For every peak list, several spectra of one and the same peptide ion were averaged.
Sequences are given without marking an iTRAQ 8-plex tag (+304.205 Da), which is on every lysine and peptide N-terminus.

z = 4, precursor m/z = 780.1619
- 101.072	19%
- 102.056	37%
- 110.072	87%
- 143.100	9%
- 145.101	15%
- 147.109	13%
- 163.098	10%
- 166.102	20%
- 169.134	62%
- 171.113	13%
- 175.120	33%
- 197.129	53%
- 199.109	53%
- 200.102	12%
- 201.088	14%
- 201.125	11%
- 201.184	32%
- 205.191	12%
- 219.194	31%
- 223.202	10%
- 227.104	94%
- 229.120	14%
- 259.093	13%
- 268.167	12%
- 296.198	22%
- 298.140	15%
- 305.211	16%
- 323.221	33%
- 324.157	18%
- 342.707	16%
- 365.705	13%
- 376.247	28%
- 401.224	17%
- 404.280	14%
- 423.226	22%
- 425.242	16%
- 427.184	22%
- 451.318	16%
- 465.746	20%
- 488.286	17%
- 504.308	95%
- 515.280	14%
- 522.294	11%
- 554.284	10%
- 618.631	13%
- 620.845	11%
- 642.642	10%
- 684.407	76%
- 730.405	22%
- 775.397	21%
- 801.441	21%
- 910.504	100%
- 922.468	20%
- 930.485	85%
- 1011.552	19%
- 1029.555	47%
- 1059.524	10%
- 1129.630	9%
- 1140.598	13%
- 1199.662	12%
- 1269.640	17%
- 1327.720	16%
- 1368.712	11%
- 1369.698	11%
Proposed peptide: AQPEAEVVAQPEPVVEETPEPVAIER [high]
Modifications: only the fixed ones; Molecular formula: C130[13C]7H221N34[15N]O47; Monoisotopic mass: 3116.6184 Da; Intensity explained: 52%; Order taken from the database: P3-E4, V8-A9, P11-V14, P19-E20, P21-V22, A23-E25
Fragment annotation:
- y8, 910.504
- b2, 504.308
- b6, 930.485
- y6, 684.407
- b7, 1029.555
- Imm-E, 102.056
- y1, 175.120
- b1, 376.247
- int PEAE, 427.184
- int PEPV, 423.226
- int PVV, 296.198
- b4, 730.405
- b5, 801.441
- Imm-Q, 101.072
- y9, 1011.552
- int PEP, 324.157
- y4, 488.286
- y11, 1269.640
- b10, 1327.720
- tag ion, 305.211
- int EPVV, 425.242
- y6++, 342.707
- int PEA, 298.140
- y10, 1140.598
- int PVA, 268.167
- b9, 1199.662
- y12 iso1, 1369.698
- y12, 1368.712
- int PEPVV, 522.294
- int PVVEE, 554.284

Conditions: Taxon: Escherichia coli. Fragmentation | HCD.